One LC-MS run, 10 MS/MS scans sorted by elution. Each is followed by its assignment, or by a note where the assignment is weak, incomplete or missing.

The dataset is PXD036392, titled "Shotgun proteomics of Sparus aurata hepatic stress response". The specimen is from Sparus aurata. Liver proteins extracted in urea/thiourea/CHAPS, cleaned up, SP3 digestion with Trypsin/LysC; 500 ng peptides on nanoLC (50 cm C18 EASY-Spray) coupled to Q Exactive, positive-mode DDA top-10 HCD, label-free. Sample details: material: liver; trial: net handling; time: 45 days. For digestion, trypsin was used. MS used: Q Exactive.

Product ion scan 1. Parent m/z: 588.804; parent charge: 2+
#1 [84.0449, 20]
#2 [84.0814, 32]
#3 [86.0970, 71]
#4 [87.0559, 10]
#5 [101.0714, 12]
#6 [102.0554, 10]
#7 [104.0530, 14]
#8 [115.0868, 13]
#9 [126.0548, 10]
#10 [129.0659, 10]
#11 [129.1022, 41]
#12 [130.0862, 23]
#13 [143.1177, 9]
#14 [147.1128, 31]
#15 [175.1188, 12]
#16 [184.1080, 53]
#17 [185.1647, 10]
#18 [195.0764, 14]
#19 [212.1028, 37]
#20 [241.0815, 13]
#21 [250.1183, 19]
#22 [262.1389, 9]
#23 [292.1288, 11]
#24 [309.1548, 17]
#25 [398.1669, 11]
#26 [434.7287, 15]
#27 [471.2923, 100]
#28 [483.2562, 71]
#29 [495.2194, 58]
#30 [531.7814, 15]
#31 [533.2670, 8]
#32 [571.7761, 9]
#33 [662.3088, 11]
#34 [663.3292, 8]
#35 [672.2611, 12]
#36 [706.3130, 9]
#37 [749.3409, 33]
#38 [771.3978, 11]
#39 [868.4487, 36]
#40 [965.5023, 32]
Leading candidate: NPPPNADPNIK, confident
Peak identities:
471.2923 y4
483.2562 y9^2
86.0970 imm. L/I
495.2194 internal PPNAD
184.1080 a2
129.1022 y1-H2O
212.1028 b2
868.4487 y8
965.5023 y9
84.0814 imm. K-NH3
147.1128 y1
130.0862 y1-NH3
309.1548 b3
434.7287 y8^2
531.7814 y10^2
195.0764 b2-NH3
398.1669 internal PNAD
771.3978 y7
292.1288 b3-NH3
87.0559 a1
706.3130 b7

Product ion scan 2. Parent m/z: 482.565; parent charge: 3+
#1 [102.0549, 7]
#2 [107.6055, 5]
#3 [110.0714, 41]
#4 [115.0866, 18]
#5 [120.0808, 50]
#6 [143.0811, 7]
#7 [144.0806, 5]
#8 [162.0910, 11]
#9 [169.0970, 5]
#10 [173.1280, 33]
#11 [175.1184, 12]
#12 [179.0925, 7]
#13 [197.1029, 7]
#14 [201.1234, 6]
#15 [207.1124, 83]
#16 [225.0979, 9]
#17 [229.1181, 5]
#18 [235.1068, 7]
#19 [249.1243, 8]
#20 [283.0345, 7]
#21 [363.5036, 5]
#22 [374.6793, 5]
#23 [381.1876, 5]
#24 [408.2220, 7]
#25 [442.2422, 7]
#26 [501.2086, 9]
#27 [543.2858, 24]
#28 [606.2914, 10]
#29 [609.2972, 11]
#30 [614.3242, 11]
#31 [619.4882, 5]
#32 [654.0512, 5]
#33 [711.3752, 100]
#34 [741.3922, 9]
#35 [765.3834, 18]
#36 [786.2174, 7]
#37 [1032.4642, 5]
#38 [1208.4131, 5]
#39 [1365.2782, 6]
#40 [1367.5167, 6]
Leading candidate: SFFESHPAPAAER, probable
Peak identities:
711.3752 y7
207.1124 a2
120.0808 imm. F
110.0714 imm. H
543.2858 y5
115.0866 internal AA-CO
175.1184 y1
614.3242 y6
606.2914 y11^2
225.0979 internal SH
501.2086 internal FESH
197.1029 internal SH-CO
102.0549 imm. E
408.2220 internal PAPAA
235.1068 b2
143.0811 internal AA
169.0970 internal PA

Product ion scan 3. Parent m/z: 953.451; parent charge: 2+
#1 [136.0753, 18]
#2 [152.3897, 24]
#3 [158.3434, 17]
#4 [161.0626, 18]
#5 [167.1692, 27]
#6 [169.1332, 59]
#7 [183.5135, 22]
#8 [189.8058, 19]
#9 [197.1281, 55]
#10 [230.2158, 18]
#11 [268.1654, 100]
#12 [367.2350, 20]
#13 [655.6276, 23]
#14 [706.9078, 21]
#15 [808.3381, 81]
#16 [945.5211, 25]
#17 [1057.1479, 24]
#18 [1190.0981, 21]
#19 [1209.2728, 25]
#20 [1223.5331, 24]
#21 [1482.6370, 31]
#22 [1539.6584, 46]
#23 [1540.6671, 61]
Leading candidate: PVAVGPYGQTQPNC[Carbamidomethyl]FDR, probable
Peak identities:
268.1654 b3
808.3381 y6
1540.6671 y13 isotope
169.1332 a2
197.1281 b2
1539.6584 y13
1482.6370 y12
367.2350 b4
136.0753 imm. Y

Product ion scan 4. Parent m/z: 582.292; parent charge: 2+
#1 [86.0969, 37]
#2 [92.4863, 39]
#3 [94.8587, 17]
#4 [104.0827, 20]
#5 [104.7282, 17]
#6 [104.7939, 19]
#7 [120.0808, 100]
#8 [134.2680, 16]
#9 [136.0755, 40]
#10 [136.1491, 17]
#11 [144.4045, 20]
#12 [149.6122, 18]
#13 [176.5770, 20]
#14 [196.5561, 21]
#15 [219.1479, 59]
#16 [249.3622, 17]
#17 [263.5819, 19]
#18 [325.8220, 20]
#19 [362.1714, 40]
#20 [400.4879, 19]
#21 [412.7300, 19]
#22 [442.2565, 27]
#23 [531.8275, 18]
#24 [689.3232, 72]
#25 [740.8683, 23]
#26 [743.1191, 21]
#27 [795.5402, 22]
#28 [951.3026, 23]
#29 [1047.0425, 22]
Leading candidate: FVDLPGAEMGK, possible
Peak identities:
120.0808 imm. F
689.3232 y7
219.1479 a2
362.1714 b3
86.0969 imm. L/I

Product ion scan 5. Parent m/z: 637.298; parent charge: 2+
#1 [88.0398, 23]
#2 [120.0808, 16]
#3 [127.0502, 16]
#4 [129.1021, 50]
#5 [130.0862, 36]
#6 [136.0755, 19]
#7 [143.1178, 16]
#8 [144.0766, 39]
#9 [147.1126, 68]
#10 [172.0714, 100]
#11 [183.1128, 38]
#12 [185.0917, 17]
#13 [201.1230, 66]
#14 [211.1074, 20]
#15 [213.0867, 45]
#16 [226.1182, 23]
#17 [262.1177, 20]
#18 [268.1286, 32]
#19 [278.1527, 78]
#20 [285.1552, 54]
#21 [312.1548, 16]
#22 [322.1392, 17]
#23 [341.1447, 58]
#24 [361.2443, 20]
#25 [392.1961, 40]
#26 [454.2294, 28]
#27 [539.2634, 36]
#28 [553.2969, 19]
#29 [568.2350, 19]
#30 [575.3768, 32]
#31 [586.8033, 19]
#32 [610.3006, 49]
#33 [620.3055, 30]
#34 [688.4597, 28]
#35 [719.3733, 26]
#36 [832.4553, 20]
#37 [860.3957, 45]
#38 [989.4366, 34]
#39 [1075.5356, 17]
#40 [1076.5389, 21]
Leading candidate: NGLESYAFNMK, confident
Peak identities:
172.0714 b2
278.1527 y2
147.1126 y1
285.1552 b3
129.1021 y1-H2O
610.3006 y5
860.3957 y7
392.1961 y3
144.0766 a2
539.2634 y4
130.0862 y1-NH3
989.4366 y8
268.1286 b3-NH3
262.1177 internal FN
136.0755 imm. Y
322.1392 internal SYA
120.0808 imm. F

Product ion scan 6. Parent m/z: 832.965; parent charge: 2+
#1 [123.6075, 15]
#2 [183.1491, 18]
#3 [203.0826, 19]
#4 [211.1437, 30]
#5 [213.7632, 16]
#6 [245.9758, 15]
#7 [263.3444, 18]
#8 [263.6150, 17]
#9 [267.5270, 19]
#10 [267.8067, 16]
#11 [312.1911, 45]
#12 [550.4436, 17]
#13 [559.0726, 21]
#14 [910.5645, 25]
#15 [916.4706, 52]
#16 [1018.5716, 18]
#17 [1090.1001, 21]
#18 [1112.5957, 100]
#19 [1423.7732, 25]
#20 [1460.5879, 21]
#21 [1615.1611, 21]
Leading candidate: LQPLTPVPSDIEISR, possible
Peak identities:
1112.5957 y10
916.4706 y8
312.1911 internal PLT
1423.7732 y13

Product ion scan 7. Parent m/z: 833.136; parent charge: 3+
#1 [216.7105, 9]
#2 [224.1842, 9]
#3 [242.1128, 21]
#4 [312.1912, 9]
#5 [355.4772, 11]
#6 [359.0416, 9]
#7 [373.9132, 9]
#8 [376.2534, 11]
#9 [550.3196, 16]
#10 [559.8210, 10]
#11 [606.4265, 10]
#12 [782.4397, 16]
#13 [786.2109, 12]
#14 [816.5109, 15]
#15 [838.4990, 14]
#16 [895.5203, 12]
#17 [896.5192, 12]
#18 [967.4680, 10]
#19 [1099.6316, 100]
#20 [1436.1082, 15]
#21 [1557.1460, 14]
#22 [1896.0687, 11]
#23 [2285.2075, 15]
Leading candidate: LGPSTQVVLLSATMPADVLEVTKK, possible
Peak identities:
1099.6316 y10
242.1128 internal GPS
550.3196 y10^2
782.4397 b8
816.5109 y7
896.5192 b9 isotope
895.5203 b9
1896.0687 y18-H2O
376.2534 y3

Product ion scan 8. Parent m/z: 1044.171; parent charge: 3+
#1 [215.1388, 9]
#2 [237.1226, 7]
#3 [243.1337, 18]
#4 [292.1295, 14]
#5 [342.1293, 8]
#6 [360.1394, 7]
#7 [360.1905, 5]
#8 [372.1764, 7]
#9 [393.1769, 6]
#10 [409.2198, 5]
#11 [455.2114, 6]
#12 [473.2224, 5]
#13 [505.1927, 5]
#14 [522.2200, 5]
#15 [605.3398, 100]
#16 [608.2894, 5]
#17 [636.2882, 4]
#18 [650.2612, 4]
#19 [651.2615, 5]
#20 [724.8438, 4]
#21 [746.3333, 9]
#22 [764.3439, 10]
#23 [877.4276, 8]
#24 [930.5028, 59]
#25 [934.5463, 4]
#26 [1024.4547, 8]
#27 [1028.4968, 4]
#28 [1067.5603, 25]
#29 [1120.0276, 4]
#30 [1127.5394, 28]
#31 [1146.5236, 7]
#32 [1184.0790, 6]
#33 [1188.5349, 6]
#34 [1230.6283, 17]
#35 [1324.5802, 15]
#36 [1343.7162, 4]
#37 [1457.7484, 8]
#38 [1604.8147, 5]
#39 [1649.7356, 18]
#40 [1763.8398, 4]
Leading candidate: IEETYQLPTC[Carbamidomethyl]SGFFNIYHPLDPVAYR, confident
Peak identities:
605.3398 y5
930.5028 y8
1127.5394 y19^2
1067.5603 y9
243.1337 b2
1230.6283 y10
292.1295 internal YQ
764.3439 b6
746.3333 b6-H2O
215.1388 a2
1457.7484 y12
877.4276 b7
342.1293 internal EET-H2O
372.1764 b3
360.1394 internal EET
455.2114 b4-H2O
1184.0790 y20^2
393.1769 internal TYQ
608.2894 a5
1604.8147 y13
473.2224 b4
522.2200 internal ETYQ
409.2198 y3
1343.7162 y11
636.2882 b5
650.2612 internal PTC[Carbamidomethyl]SGF
1028.4968 y17^2

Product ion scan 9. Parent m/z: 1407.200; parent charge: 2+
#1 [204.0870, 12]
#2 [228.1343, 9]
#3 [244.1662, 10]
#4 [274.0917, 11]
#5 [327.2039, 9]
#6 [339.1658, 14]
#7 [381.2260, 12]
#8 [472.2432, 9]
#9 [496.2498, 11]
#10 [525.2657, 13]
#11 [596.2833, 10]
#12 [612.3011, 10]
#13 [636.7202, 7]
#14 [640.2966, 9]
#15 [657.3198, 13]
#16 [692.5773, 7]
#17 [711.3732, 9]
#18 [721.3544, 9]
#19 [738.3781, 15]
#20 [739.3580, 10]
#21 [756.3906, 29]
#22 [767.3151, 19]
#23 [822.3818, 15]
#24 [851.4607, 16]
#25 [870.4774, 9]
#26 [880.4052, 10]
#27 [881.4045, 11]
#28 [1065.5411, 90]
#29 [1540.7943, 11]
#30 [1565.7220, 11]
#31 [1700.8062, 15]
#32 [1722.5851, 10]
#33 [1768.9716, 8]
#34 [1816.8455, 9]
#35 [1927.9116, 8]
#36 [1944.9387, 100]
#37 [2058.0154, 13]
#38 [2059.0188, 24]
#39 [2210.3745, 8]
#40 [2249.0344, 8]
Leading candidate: ATGAELNVLPFC[Carbamidomethyl]SQFIPMEVIDHPK, probable
Peak identities:
1944.9387 y16
1065.5411 y9
756.3906 b8
2059.0188 y17 isotope
767.3151 internal PFC[Carbamidomethyl]SQF
851.4607 b9-H2O
1700.8062 y14
738.3781 b8-H2O
525.2657 b6-H2O
657.3198 b7
2058.0154 y17
381.2260 y3
496.2498 y4
1540.7943 y13
244.1662 y2
739.3580 b8-NH3
327.2039 internal LNV
640.2966 b7-NH3
228.1343 internal LN
1927.9116 y16-NH3

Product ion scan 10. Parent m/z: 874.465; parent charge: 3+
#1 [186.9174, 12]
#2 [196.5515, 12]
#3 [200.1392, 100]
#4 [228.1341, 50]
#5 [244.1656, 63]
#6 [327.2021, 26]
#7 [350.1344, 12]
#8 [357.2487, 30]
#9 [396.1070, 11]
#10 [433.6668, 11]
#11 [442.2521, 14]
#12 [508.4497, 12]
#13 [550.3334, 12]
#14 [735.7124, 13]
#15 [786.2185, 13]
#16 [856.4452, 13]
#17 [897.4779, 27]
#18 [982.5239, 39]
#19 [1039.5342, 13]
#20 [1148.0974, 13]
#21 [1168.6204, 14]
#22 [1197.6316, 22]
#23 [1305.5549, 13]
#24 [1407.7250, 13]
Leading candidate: NIVEAAAVRDITEASVFDSYILPK, probable
Peak identities:
200.1392 a2
244.1656 y2
228.1341 b2
982.5239 y8
357.2487 y3
327.2021 b3
1197.6316 y22^2
1168.6204 y10
1148.0974 y21^2
350.1344 internal FDS